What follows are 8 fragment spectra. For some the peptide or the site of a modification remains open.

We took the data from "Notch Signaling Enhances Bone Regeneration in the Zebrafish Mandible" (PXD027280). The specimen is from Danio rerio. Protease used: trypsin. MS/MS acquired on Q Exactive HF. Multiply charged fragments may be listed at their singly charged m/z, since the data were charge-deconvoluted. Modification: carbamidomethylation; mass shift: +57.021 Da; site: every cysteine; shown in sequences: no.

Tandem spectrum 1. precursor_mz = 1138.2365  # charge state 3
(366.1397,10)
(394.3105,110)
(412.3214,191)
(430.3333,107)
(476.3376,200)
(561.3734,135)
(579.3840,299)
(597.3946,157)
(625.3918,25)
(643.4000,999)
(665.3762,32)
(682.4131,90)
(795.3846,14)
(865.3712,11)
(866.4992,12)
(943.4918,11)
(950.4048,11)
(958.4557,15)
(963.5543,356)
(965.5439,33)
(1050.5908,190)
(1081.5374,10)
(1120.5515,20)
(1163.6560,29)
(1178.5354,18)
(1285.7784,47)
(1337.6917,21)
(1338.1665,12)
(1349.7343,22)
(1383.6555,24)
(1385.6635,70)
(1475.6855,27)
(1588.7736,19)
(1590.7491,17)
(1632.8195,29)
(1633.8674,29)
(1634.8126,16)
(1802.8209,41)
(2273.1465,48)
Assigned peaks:
| m/z | ion |
|---|---|
| 682.4131 | y6 |
| 866.4992 | y8 +PS |
| 963.5543 | y9 +P |
| 1050.5908 | y10 +S |
| 1163.6560 | y11 +I |
| 1349.7343 | y13 +DA |
| 865.3712 | b9 |
| 1475.6855 | b15 |
| 1588.7736 | b16 +I |
| 665.3762 | y6-NH3 |
| 1802.8209 | b18-H2O |
| 958.4557 | b19-H2O^2 |
Matches:
- AENEAGVGHPSEPTVIMTIEDAISPPSPPLEVK via the M+1 peak | fairly high, 90%

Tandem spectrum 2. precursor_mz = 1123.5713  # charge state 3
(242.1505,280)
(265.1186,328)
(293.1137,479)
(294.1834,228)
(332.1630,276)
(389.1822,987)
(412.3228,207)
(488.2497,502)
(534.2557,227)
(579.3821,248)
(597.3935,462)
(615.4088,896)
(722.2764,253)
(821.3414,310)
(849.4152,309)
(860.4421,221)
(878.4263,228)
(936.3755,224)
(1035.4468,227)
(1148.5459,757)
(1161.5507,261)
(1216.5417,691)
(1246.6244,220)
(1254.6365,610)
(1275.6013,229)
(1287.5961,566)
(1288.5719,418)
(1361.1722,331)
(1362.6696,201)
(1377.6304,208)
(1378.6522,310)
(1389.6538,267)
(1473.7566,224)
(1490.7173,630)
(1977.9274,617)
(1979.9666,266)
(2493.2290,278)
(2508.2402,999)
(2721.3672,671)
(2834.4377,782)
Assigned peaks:
| m/z | ion |
|---|---|
| 722.2764 | y6 |
| 821.3414 | y7 +V |
| 936.3755 | y8 +D |
| 1035.4468 | y9 +V |
| 1148.5459 | y10 +I |
| 1389.6538 | y12 +LQ |
| 2508.2402 | y23 |
| 1254.6365 | y23^2 |
| 2721.3672 | y25 +NV |
| 1361.1722 | y25^2 |
| 2834.4377 | y26 +I |
| 293.1137 | b2 +EY |
| 534.2557 | b4 +IQ |
| 860.4421 | b7 +INV |
| 265.1186 | a2 |
| 242.1505 | internal IQ |
Matches:
- EYIQINVGALQLSANHNILQIVDVCNDGEK via the M+1 peak | fairly high, 85%

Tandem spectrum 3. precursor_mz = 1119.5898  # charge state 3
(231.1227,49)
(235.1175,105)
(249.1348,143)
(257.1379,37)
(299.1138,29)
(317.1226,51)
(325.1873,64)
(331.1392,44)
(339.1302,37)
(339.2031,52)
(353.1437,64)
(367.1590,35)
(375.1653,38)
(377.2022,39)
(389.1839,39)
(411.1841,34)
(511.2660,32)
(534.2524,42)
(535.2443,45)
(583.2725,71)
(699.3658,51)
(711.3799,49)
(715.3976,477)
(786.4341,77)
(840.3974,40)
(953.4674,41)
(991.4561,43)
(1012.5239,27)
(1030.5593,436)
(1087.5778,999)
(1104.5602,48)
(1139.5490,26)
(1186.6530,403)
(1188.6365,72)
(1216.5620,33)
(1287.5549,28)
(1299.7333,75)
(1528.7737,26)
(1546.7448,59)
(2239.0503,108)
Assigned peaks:
| m/z | ion |
|---|---|
| 377.2022 | y3 +TEK |
| 715.3976 | y6 +PQI |
| 786.4341 | y7 +A |
| 1030.5593 | y9 +PF |
| 1087.5778 | y10 +G |
| 1186.6530 | y11 +V |
| 1299.7333 | y12 +L |
| 699.3658 | b7 |
| 991.4561 | b9 +EY |
| 1104.5602 | b10 +L |
| 1546.7448 | b14 |
| 583.2725 | b6-NH3 |
| 1528.7737 | b14-H2O |
| 325.1873 | internal PLN |
| 339.2031 | internal PQI |
| 511.2660 | internal PLNW |
Matches:
- QSLDGVVEYLLNNTPLNWLVGPFAPQITEK via the M+1 peak | medium, 75%
- QSLDGVVEYLLNNTPLN(+0.98)WLVGPFAPQITEK | very low, 10%
Deamidation and a 13C precursor both add about 1 Da.

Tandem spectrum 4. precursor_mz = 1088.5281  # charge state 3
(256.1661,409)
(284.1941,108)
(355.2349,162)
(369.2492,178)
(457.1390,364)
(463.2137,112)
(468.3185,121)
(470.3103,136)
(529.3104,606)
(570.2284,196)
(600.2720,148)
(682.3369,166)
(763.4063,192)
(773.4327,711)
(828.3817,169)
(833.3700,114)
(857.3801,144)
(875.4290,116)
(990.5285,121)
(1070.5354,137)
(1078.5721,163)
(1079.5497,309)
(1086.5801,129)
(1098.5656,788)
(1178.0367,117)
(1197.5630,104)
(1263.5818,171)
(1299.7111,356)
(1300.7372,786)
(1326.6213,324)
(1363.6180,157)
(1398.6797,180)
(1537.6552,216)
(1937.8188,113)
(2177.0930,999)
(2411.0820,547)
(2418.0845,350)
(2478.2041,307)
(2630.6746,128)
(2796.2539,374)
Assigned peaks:
| m/z | ion |
|---|---|
| 463.2137 | y5 |
| 600.2720 | y6 +H |
| 828.3817 | y8 +LD |
| 1537.6552 | y14 |
| 2411.0820 | y22 |
| 2796.2539 | y26 |
| 256.1661 | b3 +AIA |
| 369.2492 | b4 +L |
| 468.3185 | b5 +V |
| 1070.5354 | y10-H2O |
| 284.1941 | internal ALV |
| 355.2349 | internal ALVA |
Matches:
- AIALVAAENPFTQSALESSDCFILDHGSDGK | fairly high, 90%

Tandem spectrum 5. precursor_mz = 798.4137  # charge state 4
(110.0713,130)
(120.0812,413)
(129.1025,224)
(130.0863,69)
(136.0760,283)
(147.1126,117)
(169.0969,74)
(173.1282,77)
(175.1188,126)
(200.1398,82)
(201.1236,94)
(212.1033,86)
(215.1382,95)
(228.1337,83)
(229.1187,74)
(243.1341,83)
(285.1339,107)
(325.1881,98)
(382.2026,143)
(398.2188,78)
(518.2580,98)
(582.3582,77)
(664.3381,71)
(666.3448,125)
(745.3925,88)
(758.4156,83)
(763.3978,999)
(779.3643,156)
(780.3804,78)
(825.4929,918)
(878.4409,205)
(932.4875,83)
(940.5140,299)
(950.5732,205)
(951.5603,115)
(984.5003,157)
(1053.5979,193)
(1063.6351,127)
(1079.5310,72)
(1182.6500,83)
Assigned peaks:
| m/z | ion |
|---|---|
| 147.1126 | y1 +K |
| 666.3448 | y6 |
| 763.3978 | y7 +P |
| 382.2026 | y7^2 |
| 582.3582 | b6 |
| 950.5732 | b10 |
| 129.1025 | y1-H2O |
| 130.0863 | y1-NH3 |
| 200.1398 | y2-H2O |
| 201.1236 | y2-NH3 |
| 325.1881 | internal GVPA |
| 136.0760 | Imm-Y |
Matches:
- KLPSGVPASLLMLYADNNDIDSIPN(+0.98)GYLAK | low, 60%

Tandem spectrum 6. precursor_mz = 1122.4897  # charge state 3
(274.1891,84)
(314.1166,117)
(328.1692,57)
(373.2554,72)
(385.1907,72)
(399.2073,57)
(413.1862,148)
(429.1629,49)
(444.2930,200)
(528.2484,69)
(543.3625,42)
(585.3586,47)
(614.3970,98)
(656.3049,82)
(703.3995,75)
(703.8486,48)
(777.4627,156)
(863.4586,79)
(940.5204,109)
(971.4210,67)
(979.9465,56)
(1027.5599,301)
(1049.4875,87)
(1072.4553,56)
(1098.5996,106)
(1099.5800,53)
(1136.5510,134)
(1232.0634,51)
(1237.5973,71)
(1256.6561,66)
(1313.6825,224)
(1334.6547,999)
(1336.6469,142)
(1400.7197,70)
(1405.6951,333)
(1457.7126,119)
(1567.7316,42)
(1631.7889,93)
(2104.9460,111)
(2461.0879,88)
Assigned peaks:
| m/z | ion |
|---|---|
| 703.3995 | y7 |
| 1136.5510 | y10 +SWC |
| 1237.5973 | y11 +T |
| 1334.6547 | y12 +P |
| 1405.6951 | y13 +A |
| 1049.4875 | y19-NH3^2 |
| 1072.4553 | b10-CH4SO |
Matches:
- DCGVLM(+15.99)GNWSNCYTDGIAPTSWCGSSAILR via the M+1 peak | low, 55%

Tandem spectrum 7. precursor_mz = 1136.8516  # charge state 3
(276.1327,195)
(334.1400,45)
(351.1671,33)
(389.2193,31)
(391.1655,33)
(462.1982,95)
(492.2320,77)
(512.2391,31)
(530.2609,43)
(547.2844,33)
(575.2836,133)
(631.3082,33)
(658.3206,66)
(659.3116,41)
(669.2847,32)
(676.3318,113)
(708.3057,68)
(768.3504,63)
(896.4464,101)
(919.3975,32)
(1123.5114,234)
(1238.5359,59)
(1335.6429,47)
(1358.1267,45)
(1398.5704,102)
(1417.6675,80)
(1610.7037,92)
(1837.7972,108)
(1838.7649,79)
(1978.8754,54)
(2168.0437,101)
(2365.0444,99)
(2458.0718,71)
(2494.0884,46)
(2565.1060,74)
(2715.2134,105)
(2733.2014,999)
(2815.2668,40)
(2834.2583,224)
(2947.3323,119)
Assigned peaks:
| m/z | ion |
|---|---|
| 492.2320 | y4 |
| 708.3057 | y6 +TD |
| 1123.5114 | y10 |
| 1238.5359 | y11 +N(+0.98) |
| 1398.5704 | y12 +C |
| 1837.7972 | y16 |
| 919.3975 | y16^2 |
| 2365.0444 | y22 |
| 2494.0884 | y23 +E |
| 2565.1060 | y24 +A |
| 2733.2014 | y26 +PA |
| 2834.2583 | y27 +T |
| 2947.3323 | y28 +L |
| 334.1400 | b3 +ADF |
| 462.1982 | b4 +Q |
| 575.2836 | b5 +L |
| 676.3318 | b6 +T |
| 2715.2134 | y26-H2O |
| 658.3206 | b6-H2O |
| 659.3116 | b6-NH3 |
| 547.2844 | a5 |
| 276.1327 | internal FQ |
| 389.2193 | internal FQL |
Matches:
- ADFQLTPAAEGGGEVKPLNDCN(+0.98)SLTNTDTDEK | fairly high, 85%

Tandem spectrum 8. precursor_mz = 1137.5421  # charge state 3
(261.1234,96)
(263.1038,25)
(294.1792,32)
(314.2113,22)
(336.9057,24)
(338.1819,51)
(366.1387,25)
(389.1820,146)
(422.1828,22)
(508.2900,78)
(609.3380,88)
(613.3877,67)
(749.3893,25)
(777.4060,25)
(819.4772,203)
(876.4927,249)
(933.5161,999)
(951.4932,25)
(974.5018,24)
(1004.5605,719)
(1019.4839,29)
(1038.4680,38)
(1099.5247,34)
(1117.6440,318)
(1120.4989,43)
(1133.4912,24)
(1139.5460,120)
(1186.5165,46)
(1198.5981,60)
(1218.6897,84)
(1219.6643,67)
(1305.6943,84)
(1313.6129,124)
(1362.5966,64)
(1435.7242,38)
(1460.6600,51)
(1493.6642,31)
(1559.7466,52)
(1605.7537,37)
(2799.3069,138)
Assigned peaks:
| m/z | ion |
|---|---|
| 338.1819 | y2 +YR |
| 508.2900 | y4 +GI |
| 609.3380 | y5 +T |
| 819.4772 | y7 +PI |
| 876.4927 | y8 +G |
| 933.5161 | y9 +G |
| 1004.5605 | y10 +A |
| 1117.6440 | y11 +L |
| 1218.6897 | y12 +T |
| 1305.6943 | y13 +S |
| 1605.7537 | y30^2 |
| 314.2113 | b3 +SIL |
| 1099.5247 | b10 |
| 1198.5981 | b11 +V |
| 1313.6129 | b12 +D |
| 1460.6600 | b13 +F |
| 1559.7466 | b14 +V |
| 263.1038 | internal DF |
Matches:
- SILNN(+0.98)GHSFQVDFVDDDNSSTLAGGPITGIYR | medium, 80%
- SILN(+0.98)NGHSFQVDFVDDDNSSTLAGGPITGIYR | very low, 15%
- SILNNGHSFQ(+0.98)VDFVDDDNSSTLAGGPITGIYR | very low, 5%
The peaks do not settle the modification site.